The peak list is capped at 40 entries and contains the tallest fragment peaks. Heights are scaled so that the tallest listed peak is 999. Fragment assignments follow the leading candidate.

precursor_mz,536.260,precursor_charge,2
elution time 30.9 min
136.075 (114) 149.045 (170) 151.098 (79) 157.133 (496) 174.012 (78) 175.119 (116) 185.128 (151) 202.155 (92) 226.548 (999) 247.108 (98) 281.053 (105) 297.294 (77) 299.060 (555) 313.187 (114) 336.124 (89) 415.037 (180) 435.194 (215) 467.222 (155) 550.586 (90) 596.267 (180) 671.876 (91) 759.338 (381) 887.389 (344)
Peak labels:
175.119: y1+ +R
467.222: y3+ +YE
596.267: y4+ +E
887.389: y6+ +QY
185.128: b2+ +AL
313.187: b3+ +Q
435.194: y6-H2O++
157.133: a2+
136.075: Imm-Y
Possible peptides: {"ALQYEYER": 0.99}
Modifications: none
Formula: C48H70N12O16
Protein: Aspartyl/glutamyl-tRNA(Asn/Gln) amidotransferase subunit B (gatB, A0A1M7SV58)
Location: 228-235
Organism: Fervidobacterium gondwanense
Observed mass: 1070.505 Da
Residues the ladder does not order: A1-L2, Y6-E7

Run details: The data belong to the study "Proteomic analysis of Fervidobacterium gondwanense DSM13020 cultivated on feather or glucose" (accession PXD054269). The sample derives from Fervidobacterium gondwanense DSM 13020. Digestion enzyme: trypsin. Mass spectrometer: Orbitrap Exploris 480.